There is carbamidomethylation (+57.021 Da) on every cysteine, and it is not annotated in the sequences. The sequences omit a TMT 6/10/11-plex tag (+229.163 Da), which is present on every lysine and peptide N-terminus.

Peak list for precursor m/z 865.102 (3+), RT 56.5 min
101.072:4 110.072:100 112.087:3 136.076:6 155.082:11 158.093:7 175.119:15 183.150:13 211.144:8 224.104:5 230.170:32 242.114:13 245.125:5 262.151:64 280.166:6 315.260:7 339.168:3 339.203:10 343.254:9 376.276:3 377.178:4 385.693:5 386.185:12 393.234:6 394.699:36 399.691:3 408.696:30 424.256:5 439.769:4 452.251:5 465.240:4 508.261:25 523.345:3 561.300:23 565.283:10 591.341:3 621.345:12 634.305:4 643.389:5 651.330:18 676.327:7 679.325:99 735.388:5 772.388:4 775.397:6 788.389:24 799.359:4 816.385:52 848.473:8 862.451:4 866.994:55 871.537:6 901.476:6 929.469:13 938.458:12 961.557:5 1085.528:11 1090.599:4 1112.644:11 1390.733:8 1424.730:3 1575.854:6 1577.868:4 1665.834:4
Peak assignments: y1 at 175.119, y2 at 262.151, y3 at 377.178, y5 at 561.300, y6 at 676.327, y7 at 775.397, y8 at 938.458, y9 at 1085.528, b1 at 393.234, b2 at 508.261, b3 at 565.283, b4 at 679.325, b5 at 816.385, b5++ at 408.696, b6 at 929.469, b6++ at 465.240, y1-NH3 at 158.093, y2-NH3 at 245.125, b5-NH3 at 799.359, b5-H2O++ at 399.691, a4 at 651.330, a5 at 788.389, a6 at 901.476, internal PG at 155.082, internal IP-CO at 183.150, internal IP at 211.144, internal PGS-H2O at 224.104, internal PGS at 242.114, internal PGSP at 339.168, internal PLQ at 339.203, internal PGSPL at 452.251, Q immonium at 101.072, H immonium at 110.072, R-NH3 immonium at 112.087, Y immonium at 136.076, tag ion at 230.170
Best hit: YDGNHIPGSPLQFYVDAIN(deam)SR (confidence 99%)
Modifications: deamidation on N19
Formula: C114[13C]4H174N29[15N]O36
Theoretical neutral mass: 2592.2812 Da
Share of listed intensity explained: 73%
Backbone bonds with an ion: 14 of 20
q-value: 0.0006
Protein match: Filamin-C (Flnc, Q8VHX6)
Species: Mus musculus
Neutral mass: 2592.284 Da
Order not fixed by the main ion series: P7-Q12, A17-I18

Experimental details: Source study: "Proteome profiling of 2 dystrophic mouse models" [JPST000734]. The material is from Mus musculus. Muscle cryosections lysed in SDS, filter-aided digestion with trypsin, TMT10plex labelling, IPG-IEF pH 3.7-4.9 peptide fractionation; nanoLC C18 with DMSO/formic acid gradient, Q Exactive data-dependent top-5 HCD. Recorded for this sample: strain: C57BL/6 background; material: tibialis anterior muscle; health: mixed: healthy and Duchenne muscular dystrophy models; time: 16 weeks of age; multiplexed genotypes: wild type, mdx, mdx52 (3 mice each); fraction: IEF fraction 37. Protein cleavage by trypsin. MS/MS on Q Exactive, fragmentation by HCD.